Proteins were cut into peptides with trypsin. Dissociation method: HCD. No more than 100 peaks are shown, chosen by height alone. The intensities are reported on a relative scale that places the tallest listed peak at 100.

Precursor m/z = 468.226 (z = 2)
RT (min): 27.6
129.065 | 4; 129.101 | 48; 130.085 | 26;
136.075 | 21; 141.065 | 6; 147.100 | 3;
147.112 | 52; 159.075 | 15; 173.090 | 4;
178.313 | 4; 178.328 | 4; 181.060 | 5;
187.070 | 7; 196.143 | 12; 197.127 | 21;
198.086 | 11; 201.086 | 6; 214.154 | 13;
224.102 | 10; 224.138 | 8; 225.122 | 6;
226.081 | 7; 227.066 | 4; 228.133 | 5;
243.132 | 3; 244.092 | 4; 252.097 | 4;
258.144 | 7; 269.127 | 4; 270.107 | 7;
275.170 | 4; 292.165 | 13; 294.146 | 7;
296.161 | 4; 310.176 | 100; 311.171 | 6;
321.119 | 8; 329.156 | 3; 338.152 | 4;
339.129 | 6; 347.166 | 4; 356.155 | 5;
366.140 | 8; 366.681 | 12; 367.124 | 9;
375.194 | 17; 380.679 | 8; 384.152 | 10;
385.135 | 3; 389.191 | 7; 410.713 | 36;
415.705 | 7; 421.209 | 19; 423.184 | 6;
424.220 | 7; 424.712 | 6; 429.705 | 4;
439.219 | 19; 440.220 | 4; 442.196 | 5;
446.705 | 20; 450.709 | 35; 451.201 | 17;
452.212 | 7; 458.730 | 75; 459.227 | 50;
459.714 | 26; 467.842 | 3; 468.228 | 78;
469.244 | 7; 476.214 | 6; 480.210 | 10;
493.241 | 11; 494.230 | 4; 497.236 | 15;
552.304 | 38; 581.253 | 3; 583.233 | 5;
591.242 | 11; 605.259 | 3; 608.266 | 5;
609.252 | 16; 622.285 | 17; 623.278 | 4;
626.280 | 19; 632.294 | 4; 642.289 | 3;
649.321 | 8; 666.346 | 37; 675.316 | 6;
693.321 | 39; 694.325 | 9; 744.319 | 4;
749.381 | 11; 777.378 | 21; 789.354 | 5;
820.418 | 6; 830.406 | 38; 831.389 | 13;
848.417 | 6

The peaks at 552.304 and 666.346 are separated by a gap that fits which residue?
Here the gap is 114.042, a match for asparagine (N) with its residue mass of 114.043.

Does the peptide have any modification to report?
Yes. Mods: dehydration on T3.

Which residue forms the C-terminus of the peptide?
K, that is, lysine.

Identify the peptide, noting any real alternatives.
- DAT(-18.01)NLEYK [90%]

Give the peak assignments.
147.112: y1
310.176: y2
439.219: y3
552.304: y4
666.346: y5
749.381: y6
375.194: y6++
820.418: y7
410.713: y7++
187.070: b2
270.107: b3
384.152: b4
497.236: b5
626.280: b6
789.354: b7
129.101: y1-H2O
130.085: y1-NH3
292.165: y2-H2O
421.209: y3-H2O
649.321: y5-NH3
366.681: y6-NH3++
252.097: b3-H2O
366.140: b4-H2O
367.124: b4-NH3
480.210: b5-NH3
608.266: b6-H2O
609.252: b6-NH3
159.075: a2
356.155: a4
459.714: precursor-NH3++
468.228: precursor++
198.086: int T(-18.01)N
225.122: int LE-H2O
228.133: int NL
243.132: int LE
269.127: int AT(-18.01)N
311.171: int T(-18.01)NL
136.075: Imm-Y
440.220: y3 isotope

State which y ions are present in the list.
y1, y2, y3, y4, y5, y6 and y7.

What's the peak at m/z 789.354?
m/z 789.354 is labelled b7, which refers to the first 7 residues (DATNLEY), charge 1+.